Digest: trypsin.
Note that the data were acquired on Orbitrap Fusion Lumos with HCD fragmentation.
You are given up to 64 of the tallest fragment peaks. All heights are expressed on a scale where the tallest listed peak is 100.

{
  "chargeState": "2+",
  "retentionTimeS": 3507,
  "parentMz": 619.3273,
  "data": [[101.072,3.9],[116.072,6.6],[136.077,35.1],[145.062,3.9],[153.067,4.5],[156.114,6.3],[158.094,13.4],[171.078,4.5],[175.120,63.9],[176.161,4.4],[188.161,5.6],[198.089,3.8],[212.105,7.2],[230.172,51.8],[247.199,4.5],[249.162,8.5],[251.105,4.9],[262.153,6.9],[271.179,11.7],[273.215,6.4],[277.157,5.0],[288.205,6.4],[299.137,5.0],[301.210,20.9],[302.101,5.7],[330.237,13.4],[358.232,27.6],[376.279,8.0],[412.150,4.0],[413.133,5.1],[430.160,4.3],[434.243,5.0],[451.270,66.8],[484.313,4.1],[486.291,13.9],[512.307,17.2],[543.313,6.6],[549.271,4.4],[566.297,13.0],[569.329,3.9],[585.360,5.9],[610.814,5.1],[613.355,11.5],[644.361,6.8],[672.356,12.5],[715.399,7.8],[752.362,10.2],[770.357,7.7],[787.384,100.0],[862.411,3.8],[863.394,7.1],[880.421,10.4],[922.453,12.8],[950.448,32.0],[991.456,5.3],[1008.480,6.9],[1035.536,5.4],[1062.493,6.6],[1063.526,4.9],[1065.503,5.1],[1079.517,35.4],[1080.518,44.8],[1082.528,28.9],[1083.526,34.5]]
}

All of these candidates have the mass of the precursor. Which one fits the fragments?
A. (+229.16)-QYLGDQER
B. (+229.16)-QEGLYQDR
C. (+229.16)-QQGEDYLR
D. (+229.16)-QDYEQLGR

The answer is C, (+229.16)-QQGEDYLR. Looking at matched b and y ions, we get 4 for A, 4 for B, 13 for C and 4 for D.

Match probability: 99%
Ion assignments: y1 at 175.120 | y2 at 288.205 | y3 at 451.270 | y4 at 566.297 | y6 at 752.362 | y7 at 880.421 | b1 at 358.232 | b2 at 486.291 | b3 at 543.313 | b4 at 672.356 | b5 at 787.384 | b6 at 950.448 | b7 at 1063.526 | y1-NH3 at 158.094 | y2-NH3 at 271.179 | y3-NH3 at 434.243 | y4-NH3 at 549.271 | y7-H2O at 862.411 | y7-NH3 at 863.394 | b5-NH3 at 770.357 | a1 at 330.237 | a4 at 644.361 | a6 at 922.453 | a7 at 1035.536 | parent-NH3^2+ at 610.814 | internal YL-CO at 249.162 | internal YL at 277.157 | internal GED at 302.101 | internal QGED at 430.160 | immonium Q at 101.072 | immonium Y at 136.077 | tag ion at 230.172